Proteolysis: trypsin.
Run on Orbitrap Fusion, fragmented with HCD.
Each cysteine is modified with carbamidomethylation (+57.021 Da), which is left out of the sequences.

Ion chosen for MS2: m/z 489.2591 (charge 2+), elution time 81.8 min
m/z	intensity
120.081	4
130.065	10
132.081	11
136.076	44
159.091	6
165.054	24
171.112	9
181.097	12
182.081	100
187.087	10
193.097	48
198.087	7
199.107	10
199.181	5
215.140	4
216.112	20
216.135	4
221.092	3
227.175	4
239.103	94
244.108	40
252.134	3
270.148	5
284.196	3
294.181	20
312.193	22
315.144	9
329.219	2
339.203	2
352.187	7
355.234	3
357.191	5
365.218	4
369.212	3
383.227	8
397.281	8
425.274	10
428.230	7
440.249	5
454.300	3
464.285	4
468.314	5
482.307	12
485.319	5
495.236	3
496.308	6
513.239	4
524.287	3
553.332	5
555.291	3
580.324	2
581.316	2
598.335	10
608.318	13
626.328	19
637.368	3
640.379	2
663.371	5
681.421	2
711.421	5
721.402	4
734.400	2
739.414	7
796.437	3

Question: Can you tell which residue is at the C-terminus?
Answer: Y, tyrosine.

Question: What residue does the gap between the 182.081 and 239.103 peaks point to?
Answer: A difference of 57.022 is observed; it matches glycine (G), residue mass 57.021.

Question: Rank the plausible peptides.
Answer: {"GWAPTLIGY": "99%"}

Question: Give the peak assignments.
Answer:
  136.08 imm. Y
  159.09 imm. W
  171.11 internal IG
  181.10 internal PT-H2O
  182.08 y1
  199.11 internal PT
  199.18 internal LI-CO
  215.14 internal TL
  216.11 a2
  221.09 y2-H2O
  227.18 internal LI
  239.10 y2
  244.11 b2
  284.20 internal LIG
  294.18 internal PTL-H2O
  312.19 internal PTL
  315.14 b3
  352.19 y3
  383.23 internal APTL
  425.27 internal PTLI
  495.24 b5-H2O
  598.34 a6
  608.32 b6-H2O
  626.33 b6
  663.37 y6
  711.42 a7
  721.40 b7-H2O
  739.41 b7
  796.44 b8

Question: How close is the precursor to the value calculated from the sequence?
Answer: Referenced to the computed m/z of 489.2582, the error is +1.9 ppm.

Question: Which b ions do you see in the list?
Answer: b2, b3, b6, b7 and b8.

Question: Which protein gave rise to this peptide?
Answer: Solute carrier family 25 member 3 (Slc25a3, P16036), residues 116 to 124.

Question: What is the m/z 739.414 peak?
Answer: At m/z 739.414 the ion is b7, which denotes the first 7 residues (GWAPTLI), charge 1+.